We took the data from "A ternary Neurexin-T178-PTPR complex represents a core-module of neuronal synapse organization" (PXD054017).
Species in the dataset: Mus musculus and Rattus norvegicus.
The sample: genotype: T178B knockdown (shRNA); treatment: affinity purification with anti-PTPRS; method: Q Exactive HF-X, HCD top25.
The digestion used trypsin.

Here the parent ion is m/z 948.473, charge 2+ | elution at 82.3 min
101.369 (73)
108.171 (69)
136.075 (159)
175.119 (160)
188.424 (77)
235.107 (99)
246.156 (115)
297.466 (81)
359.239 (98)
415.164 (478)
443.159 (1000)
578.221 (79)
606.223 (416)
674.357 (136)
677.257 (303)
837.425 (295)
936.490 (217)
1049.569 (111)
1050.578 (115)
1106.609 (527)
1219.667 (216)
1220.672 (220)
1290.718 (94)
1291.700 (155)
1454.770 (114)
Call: C(pyrocam)ADIYALGLVYWEIAR
Confidence: more likely than not
Observed mass: 1894.931 Da
Matched peaks:
443.159: b(4)
1106.609: y(9)
415.164: a(4)
606.223: b(5)
677.257: b(6)
837.425: y(6)
1220.672: y(10) 13C
936.490: y(7)
1219.667: y(10)
175.119: y(1)
136.075: imm Y
674.357: y(5)
246.156: y(2)
1050.578: y(8) 13C
1049.569: y(8)
235.107: int YA
359.239: y(3)
1290.718: y(11)